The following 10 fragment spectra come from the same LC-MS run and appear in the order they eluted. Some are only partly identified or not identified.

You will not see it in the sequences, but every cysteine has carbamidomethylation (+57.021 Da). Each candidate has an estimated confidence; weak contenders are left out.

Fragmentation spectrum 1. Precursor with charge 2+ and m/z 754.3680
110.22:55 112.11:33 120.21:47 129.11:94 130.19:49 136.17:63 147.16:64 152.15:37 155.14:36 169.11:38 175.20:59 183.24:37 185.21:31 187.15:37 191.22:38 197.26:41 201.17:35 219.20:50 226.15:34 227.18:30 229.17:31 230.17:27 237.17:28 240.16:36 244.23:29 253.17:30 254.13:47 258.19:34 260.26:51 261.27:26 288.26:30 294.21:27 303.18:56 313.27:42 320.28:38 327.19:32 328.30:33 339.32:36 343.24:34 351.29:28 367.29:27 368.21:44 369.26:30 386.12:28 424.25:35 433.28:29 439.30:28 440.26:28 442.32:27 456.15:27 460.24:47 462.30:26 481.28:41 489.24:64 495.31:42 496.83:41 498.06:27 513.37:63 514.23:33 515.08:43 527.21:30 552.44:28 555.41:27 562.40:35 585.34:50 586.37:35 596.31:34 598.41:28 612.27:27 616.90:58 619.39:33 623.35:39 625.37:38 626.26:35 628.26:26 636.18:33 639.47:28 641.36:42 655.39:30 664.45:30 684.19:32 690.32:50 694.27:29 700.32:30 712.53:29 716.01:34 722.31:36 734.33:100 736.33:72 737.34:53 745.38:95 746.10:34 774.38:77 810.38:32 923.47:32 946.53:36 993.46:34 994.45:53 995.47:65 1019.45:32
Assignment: YRLEGDNGPW[Dioxidation]LR, high, 85%; or another sequence or form, very low, 15%
Interpreted peaks:
175.20 y1
288.26 y2
320.28 b2
433.28 b3
562.40 b4
619.39 b5
734.33 b6
745.38 p-H2O^2
774.38 y6
946.53 y8

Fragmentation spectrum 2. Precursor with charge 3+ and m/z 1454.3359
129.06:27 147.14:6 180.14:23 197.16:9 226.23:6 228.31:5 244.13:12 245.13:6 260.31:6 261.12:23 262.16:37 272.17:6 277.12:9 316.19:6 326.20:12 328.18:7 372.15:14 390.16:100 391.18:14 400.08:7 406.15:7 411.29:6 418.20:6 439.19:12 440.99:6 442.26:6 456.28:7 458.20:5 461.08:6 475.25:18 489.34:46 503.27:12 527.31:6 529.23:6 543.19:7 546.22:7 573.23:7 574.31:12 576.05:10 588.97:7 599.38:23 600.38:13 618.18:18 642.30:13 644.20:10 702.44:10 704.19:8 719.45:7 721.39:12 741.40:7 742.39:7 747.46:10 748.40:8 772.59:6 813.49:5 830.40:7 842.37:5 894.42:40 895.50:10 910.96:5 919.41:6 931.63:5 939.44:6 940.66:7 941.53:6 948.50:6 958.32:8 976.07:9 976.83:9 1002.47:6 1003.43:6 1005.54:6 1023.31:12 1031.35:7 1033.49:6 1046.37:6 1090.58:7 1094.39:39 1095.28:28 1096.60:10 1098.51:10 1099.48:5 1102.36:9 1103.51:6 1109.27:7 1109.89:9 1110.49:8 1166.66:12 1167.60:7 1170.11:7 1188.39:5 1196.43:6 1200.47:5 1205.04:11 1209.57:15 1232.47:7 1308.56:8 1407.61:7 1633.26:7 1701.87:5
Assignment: LM[Oxidation]EIAQQQHAQQQAGSADASANNAKDDDVVDAEFEEVKDK via the M+1 peak, very high, 98%
Interpreted peaks:
129.06 y1-H2O
147.14 y1
244.13 y2-H2O
261.12 b2
262.16 y2
372.15 b3-H2O or y3-H2O
390.16 b3 or y3
475.25 a4
489.34 y4
503.27 b4
574.31 b5
702.44 b6
747.46 y6
830.40 b7
894.42 y7
895.50 y7 13C
958.32 b8
1005.54 y8-H2O
1033.49 y18^2
1090.58 y19^2
1094.39 y9
1095.28 y9 13C
1166.66 b10
1167.60 b10 13C
1205.04 b23^2 or y22^2
1209.57 y10
1308.56 y11
1407.61 y12
1633.26 y31^2
1701.87 y32^2

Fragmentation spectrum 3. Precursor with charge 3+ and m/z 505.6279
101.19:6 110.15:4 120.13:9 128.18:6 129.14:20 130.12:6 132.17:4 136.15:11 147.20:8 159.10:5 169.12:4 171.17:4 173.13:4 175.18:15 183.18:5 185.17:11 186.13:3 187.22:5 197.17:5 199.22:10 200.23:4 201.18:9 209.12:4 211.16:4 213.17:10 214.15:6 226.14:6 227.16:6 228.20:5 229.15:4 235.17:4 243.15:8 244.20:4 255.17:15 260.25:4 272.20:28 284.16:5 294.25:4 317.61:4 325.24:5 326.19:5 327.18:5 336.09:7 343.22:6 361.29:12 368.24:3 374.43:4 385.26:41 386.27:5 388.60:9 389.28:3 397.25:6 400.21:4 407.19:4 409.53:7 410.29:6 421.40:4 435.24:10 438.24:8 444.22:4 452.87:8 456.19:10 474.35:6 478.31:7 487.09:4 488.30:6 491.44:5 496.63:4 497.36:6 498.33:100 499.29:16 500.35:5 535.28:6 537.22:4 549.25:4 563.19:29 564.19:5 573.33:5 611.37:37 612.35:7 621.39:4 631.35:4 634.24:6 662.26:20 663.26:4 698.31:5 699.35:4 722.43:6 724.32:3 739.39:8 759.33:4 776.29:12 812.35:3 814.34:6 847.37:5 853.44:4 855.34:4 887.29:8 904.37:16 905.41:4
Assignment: KVN[Deamidated]GYVNQLLLPR, very high, 98%
Interpreted peaks:
136.15 Imm-Y
175.18 y1
255.17 y2-NH3
272.20 y2
343.22 b3
385.26 y3
386.27 y3 13C
388.60 b7^2
400.21 b4
452.87 b8^2
498.33 y4
499.29 y4 13C
563.19 b5
564.19 b5 13C
611.37 y5
612.35 y5 13C
662.26 b6
663.26 b6 13C
739.39 y6
776.29 b7
853.44 y7
904.37 b8
905.41 b8 13C

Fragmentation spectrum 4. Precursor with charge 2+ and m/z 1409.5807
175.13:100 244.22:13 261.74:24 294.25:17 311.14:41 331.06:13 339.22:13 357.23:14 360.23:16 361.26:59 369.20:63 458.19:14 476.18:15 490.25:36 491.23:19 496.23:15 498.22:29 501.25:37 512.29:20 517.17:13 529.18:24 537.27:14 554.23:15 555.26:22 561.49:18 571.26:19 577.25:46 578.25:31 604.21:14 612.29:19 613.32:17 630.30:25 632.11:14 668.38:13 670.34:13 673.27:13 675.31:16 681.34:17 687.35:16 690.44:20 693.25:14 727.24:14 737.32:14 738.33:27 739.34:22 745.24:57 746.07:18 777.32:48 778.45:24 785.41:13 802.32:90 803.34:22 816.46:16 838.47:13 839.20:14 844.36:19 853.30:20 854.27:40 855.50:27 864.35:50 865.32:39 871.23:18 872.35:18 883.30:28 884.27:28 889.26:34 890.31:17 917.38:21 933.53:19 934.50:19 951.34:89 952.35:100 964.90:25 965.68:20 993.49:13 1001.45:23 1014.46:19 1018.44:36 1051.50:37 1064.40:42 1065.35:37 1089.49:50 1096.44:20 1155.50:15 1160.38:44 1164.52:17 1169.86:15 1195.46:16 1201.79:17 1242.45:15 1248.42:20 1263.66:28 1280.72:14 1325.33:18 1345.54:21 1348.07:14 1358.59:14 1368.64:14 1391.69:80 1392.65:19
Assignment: LADNDTDGSPM[Oxidation]DSDSSELSSSLSEWR via the M+1 peak, very high, 98%
Interpreted peaks:
175.13 y1
361.26 y2
490.25 y3
512.29 b5-NH3
529.18 b5
577.25 y4
612.29 b6-H2O
630.30 b6
673.27 y5-NH3
690.44 y5
727.24 b7-H2O
745.24 b7
746.07 b7 13C
777.32 y6
778.45 y6 13C
785.41 y14^2 or b8-NH3
802.32 b8
803.34 b8 13C
864.35 y7
871.23 b9-H2O
872.35 b9-NH3
889.26 b9
890.31 b9 13C
951.34 y8
964.90 y17^2
1064.40 y9
1248.42 b12
1280.72 y11

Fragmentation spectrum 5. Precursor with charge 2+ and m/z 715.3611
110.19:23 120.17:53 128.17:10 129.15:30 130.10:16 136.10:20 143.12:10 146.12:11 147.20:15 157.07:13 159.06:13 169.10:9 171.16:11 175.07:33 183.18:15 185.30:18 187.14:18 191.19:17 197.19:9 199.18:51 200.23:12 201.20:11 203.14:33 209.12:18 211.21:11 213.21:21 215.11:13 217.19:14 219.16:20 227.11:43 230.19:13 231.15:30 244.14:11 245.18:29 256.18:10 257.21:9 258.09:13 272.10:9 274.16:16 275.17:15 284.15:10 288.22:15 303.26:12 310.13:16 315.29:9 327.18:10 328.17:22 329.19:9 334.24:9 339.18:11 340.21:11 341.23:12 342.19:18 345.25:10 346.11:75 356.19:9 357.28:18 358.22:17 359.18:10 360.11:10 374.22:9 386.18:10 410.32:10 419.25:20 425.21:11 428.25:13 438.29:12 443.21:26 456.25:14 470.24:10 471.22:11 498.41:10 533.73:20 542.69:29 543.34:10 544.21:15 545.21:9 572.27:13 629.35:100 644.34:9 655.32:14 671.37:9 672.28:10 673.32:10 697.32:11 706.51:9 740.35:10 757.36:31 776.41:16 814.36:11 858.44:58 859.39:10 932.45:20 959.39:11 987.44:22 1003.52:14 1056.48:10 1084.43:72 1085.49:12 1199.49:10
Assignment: [Delta:H(2)C(2)]-FGDPETQPIMLR, moderate, 75%; or another sequence or form, very low, 25%
Interpreted peaks:
120.17 Imm-F
146.12 a1
157.07 y1-H2O
175.07 y1
203.14 a2
231.15 b2
288.22 y2
328.17 b3-H2O
346.11 b3
419.25 y3
425.21 b4-H2O
443.21 b4
544.21 a5
572.27 b5
629.35 y5
673.32 b6
706.51 p-H2O^2
740.35 y6-NH3
757.36 y6
858.44 y7
859.39 y7 13C
987.44 y8
1084.43 y9
1085.49 y9 13C
1199.49 y10

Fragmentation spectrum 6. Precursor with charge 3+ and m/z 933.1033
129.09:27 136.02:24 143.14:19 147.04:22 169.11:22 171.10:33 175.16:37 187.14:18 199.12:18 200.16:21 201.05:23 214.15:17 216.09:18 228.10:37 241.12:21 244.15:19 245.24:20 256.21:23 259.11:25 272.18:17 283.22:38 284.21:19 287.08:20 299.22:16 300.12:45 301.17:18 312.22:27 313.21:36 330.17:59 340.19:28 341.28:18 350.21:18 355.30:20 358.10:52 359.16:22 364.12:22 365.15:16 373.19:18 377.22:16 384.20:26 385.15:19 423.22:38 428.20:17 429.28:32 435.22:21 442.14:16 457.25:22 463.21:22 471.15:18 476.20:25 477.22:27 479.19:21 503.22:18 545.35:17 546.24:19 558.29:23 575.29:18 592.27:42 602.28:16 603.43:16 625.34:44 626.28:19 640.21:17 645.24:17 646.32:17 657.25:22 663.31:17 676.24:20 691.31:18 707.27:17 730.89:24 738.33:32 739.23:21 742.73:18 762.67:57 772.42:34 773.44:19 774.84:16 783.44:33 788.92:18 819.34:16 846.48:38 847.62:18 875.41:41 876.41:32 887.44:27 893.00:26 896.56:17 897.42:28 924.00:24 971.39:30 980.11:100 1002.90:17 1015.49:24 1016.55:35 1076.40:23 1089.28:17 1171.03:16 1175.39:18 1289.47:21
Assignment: GGSGVVYSMPANTSADGADAIHISDTFR via the M+1 peak, high, 90%
Interpreted peaks:
136.02 Imm-Y
175.16 y1
241.12 b4-H2O
259.11 b4
313.21 y5^2
340.19 b5-H2O
358.10 b5
423.22 y3
457.25 b6
602.28 b7-H2O
625.34 y5
626.28 y5 13C
707.27 b8
738.33 y6
875.41 y7
980.11 y19^2
1089.28 y21^2
1171.03 y22^2

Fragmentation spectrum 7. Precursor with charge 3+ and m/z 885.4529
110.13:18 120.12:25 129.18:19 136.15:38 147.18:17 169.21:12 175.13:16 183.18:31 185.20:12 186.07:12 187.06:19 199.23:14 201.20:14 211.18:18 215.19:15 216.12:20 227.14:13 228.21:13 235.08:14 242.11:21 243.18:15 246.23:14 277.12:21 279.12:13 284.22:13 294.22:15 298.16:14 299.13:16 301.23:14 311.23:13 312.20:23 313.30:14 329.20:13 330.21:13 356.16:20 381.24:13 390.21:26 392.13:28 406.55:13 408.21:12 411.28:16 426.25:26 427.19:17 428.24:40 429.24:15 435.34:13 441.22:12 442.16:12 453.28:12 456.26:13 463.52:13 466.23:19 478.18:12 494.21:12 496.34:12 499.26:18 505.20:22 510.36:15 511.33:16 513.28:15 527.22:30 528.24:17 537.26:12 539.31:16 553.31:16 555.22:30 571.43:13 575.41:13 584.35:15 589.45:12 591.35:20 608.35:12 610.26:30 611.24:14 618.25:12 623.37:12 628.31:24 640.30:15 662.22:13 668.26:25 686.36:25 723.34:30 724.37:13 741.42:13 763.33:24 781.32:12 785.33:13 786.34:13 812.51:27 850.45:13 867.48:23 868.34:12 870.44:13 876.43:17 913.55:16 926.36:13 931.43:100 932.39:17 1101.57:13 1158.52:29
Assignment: [Delta:H(2)C(2)]-TNGEVTLAGGATSPLTGGLPATATEDVK, high, 90%
Interpreted peaks:
147.18 y1
242.11 b2
246.23 y2
299.13 b3
428.24 b4
429.24 b4 13C
499.26 a5 or b11^2
527.22 b5
591.35 y5
610.26 b6-H2O
628.31 b6
723.34 b7-H2O
741.42 b7
763.33 y7
812.51 b8
931.43 y9
932.39 y9 13C
1101.57 y11
1158.52 y12

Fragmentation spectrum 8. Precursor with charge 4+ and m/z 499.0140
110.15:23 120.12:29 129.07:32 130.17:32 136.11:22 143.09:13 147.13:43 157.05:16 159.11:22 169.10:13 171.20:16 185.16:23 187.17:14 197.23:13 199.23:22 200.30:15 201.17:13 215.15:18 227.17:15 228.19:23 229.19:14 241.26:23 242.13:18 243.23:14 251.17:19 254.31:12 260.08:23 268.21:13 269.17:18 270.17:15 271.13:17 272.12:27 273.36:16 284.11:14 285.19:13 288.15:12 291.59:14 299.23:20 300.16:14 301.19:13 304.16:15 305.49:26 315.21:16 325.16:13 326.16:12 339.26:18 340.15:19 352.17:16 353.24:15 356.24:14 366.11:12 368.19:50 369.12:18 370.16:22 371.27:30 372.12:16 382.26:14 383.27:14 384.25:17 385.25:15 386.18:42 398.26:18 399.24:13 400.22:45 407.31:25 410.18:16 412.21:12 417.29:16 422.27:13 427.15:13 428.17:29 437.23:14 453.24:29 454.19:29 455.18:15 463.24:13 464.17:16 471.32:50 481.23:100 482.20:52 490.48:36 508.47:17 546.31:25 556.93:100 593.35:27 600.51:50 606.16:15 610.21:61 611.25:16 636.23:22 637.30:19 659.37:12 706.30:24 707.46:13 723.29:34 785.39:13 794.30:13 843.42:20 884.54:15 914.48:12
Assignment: [Delta:H(2)C(2)]-M[Oxidation]GHIELASPTAHIWFLK, high, 85%; or another sequence or form, very low, 15%
Interpreted peaks:
110.15 Imm-H
120.12 Imm-F
129.07 y1-H2O
147.13 y1
159.11 Imm-W
241.26 b4^2
340.15 a3
368.19 b3
369.12 b3 13C
407.31 y3
463.24 b4-H2O
481.23 b4
508.47 y8^2
556.93 y9^2
593.35 y4
600.51 y10^2
610.21 b5
611.25 b5 13C
723.29 b6
794.30 b7 or b14^2
843.42 y6
914.48 y7

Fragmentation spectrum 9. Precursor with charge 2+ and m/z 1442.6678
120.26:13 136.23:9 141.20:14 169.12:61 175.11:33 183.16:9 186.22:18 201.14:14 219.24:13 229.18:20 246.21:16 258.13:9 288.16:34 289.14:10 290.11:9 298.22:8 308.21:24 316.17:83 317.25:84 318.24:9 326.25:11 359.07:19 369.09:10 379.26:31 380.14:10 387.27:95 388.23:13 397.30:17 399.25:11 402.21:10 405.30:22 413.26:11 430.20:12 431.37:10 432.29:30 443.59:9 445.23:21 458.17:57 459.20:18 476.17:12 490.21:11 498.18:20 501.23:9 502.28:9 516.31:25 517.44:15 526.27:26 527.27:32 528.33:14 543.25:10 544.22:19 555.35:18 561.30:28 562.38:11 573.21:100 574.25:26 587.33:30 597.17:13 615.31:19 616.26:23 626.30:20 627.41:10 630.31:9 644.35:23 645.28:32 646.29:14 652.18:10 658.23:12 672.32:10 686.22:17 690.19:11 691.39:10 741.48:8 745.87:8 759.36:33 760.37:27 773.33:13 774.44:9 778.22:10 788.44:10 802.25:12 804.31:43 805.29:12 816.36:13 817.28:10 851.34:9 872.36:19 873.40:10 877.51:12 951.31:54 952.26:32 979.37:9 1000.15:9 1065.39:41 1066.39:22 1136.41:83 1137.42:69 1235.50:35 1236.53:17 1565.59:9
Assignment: EVPAFAADAN[Deamidated]GYLDTLVANFNEEDAAR, moderate, 65%; or EVPAFAADANGYLDTLVAN[Deamidated]FNEEDAAR, very low, 20%; or EVPAFAADANGYLDTLVANFN[Deamidated]EEDAAR, very low, 5%
The site of the modification is ambiguous.
Interpreted peaks for the leading candidate:
136.23 Imm-Y
175.11 y1
201.14 a2
229.18 b2
246.21 y2
298.22 a3
308.21 b3-H2O
317.25 y3
326.25 b3
369.09 a4
379.26 b4-H2O
380.14 b4-H2O 13C
397.30 b4
432.29 y4
516.31 a5
526.27 b5-H2O
543.25 y5-H2O
544.22 b5
561.30 y5
562.38 y5 13C
587.33 a6
597.17 b6-H2O
615.31 b6
658.23 a7
672.32 y6-H2O
686.22 b7
690.19 y6
773.33 a8
804.31 y7
805.29 y7 13C
872.36 b9
873.40 b9 13C
951.31 y8
952.26 y8 13C
1065.39 y9
1066.39 y9 13C
1136.41 y10
1137.42 y10 13C
1235.50 y11
1236.53 y11 13C

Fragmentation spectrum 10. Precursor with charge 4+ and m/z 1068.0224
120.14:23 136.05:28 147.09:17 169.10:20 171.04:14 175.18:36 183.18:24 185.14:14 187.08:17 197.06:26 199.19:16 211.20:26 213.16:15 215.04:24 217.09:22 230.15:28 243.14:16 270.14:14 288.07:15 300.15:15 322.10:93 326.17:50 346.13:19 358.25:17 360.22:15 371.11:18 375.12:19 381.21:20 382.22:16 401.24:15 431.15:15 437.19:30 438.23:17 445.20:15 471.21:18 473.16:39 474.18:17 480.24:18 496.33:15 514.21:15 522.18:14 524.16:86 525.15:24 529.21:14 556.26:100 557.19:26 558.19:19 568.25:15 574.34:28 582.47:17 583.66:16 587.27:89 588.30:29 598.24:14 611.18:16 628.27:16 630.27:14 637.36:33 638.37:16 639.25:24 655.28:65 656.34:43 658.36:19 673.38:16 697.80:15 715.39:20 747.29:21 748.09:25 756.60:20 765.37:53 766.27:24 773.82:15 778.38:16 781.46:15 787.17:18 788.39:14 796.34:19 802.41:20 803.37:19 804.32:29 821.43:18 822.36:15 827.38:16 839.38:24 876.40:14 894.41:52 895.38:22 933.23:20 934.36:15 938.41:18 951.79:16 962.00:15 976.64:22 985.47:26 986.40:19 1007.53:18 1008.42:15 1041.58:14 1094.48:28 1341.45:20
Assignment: [Delta:H(2)C(2)]-LGEFTVPEHQFVTLEDTPLLGVTQSYSCSLEQISDFR, high, 90%
Interpreted peaks:
120.14 Imm-F
136.05 Imm-Y
169.10 a2
175.18 y1
197.06 b2
322.10 y2
326.17 b3
437.19 y3
473.16 b4
474.18 b4 13C
524.16 y4
525.15 y4 13C
556.26 b5-H2O
557.19 b5-H2O 13C
574.34 b5
637.36 y5
638.37 y5 13C
655.28 b6-H2O
673.38 b6
756.60 b13^2
765.37 y6
766.27 y6 13C
876.40 y7-H2O
894.41 y7
895.38 y7 13C
985.47 b17^2
1007.53 y8
1094.48 y9
1341.45 y11

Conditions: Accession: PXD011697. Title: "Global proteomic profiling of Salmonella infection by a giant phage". The sample derives from Salmonella phage SPN3US. Sample details: material: cells; medium: M9CA medium with glucose. Protein cleavage by trypsin. Mass spectrometer: Orbitrap Fusion Lumos. Fragment m/z values are accurate only to about 0.5.